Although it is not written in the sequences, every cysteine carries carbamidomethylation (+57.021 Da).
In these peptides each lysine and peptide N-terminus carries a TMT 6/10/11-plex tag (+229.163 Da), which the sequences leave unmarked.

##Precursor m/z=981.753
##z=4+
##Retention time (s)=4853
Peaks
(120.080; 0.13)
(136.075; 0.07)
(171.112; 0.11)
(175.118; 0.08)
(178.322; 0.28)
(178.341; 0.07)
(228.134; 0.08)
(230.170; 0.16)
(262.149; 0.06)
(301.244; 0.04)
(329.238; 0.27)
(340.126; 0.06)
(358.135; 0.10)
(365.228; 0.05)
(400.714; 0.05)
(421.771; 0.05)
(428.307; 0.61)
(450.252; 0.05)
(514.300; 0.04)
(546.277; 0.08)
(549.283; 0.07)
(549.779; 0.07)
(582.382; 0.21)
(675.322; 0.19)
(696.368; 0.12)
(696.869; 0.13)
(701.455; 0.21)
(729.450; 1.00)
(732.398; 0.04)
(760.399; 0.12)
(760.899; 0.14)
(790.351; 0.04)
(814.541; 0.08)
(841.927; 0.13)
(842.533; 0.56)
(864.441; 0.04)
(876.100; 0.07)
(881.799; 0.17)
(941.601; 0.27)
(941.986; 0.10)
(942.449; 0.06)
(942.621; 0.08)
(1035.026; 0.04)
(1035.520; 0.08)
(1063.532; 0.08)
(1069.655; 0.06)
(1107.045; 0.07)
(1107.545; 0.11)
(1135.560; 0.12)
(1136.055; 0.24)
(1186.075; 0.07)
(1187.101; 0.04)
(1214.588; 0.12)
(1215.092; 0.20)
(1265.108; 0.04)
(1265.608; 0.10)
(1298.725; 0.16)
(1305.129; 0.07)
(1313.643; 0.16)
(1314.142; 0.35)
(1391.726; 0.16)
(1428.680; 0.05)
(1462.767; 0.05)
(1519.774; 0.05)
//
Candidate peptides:
#1 VVPGFIVQGGDPTGTGSGGESIYGAPFKDEFHSR 0.99
Chemical formula: C171[13C]8H269N43[15N]2O54
Theoretical neutral mass: 3922.9896 Da
Matched intensity: 85%
Bonds covered: 25 of 33
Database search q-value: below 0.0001
Taxon: Homo sapiens
Observed mass: 3922.983 Da
Order not fixed by the main ion series: P3-G4, G9-D11, G19-E20, S21-I22, P26-K28, F31-H32
Annotated peaks:
| m/z | ion |
|---|---|
| 729.450 | b(5) |
| 428.307 | b(2) |
| 842.533 | b(6) |
| 1314.142 | y(23)^2+i |
| 329.238 | b(1) |
| 941.601 | b(7) |
| 1136.055 | y(19)^2+i |
| 582.382 | b(4) |
| 701.455 | a(5) |
| 1215.092 | y(21)^2+i |
| 675.322 | y(5) |
| 1313.643 | y(23)^2 |
| 1298.725 | b(11) |
| 1391.726 | y(9) |
| 230.170 | whole tag |
| 760.899 | y(11)^2+i |
| 120.080 | imm F |
| 841.927 | y(12)^2 |
| 696.869 | y(9)^2+i |
| 760.399 | y(11)^2 |
| 696.368 | y(9)^2 |
| 1135.560 | y(19)^2 |
| 1214.588 | y(21)^2 |
| 1107.545 | y(18)^2+i |
| 1265.608 | y(22)^2+i |
| 358.135 | int(QGGD) |
| 941.986 | y(14)^2 |
| 546.277 | y(4) |
| 1035.520 | y(16)^2+i |
| 814.541 | a(6) |
| 1063.532 | y(17)^2 |
| 175.118 | y(1) |
| 228.134 | int(VQ) |
| 136.075 | imm Y |
| 1186.075 | y(20)^2 |
| 876.100 | y(23)^3 |
| 1107.045 | y(18)^2 |
| 1305.129 | y(23)-17^2 |
| 1069.655 | b(8) |
| 262.149 | y(2) |
| 1462.767 | y(10) |
| 1519.774 | y(11) |
| 514.300 | int(PGFIV) |
| 1265.108 | y(22)^2 |
| 1035.026 | y(16)^2 |
| 790.351 | y(6) |
| 301.244 | a(1) |

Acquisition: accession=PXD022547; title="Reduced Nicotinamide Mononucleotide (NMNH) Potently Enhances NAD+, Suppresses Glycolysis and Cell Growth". Biological source: Homo sapiens. Recorded for this sample: material: cultured cells. The proteins underwent trypsin digestion. Fragmentation by HCD; spectra measured on Orbitrap Fusion Lumos.